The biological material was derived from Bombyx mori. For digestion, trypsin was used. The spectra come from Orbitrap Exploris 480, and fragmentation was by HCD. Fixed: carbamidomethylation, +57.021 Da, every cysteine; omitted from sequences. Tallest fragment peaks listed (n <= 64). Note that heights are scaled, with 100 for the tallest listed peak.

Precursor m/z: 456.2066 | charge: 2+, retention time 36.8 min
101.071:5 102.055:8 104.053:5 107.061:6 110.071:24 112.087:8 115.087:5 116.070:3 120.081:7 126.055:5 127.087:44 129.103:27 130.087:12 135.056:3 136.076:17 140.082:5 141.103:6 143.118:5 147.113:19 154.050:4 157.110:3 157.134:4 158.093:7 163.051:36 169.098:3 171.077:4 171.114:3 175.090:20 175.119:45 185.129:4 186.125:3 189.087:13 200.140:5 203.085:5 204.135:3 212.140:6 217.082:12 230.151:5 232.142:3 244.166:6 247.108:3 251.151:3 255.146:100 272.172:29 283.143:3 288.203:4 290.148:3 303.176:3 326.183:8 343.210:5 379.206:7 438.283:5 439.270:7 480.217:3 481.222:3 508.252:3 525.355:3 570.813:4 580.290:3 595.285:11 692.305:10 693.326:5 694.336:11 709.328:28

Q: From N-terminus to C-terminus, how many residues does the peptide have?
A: Its length is 8 residues.

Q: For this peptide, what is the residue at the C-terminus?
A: R (arginine).

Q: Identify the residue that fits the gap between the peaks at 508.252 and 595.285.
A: Gap: 87.033 | Match: serine (S) | Residue mass: 87.032

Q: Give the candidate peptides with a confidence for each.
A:
- AMNSEFGR | 99%

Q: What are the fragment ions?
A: {"Imm-E": 102.06, "Imm-M": 104.05, "Imm-R-17": 112.09, "Imm-F": 120.08, "y1-18": 157.11, "y1-17": 158.09, "a2": 175.09, "y1": 175.12, "b2": 203.09, "y2": 232.14, "y3": 379.21, "y4": 508.25, "y5": 595.29, "y6-17": 692.31, "y6": 709.33}

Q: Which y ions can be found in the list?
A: y1, y2, y3, y4, y5 and y6.

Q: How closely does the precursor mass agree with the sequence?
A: Taking 456.2056 as the calculated m/z, the error equals +2.1 ppm.

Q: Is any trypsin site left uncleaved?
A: No.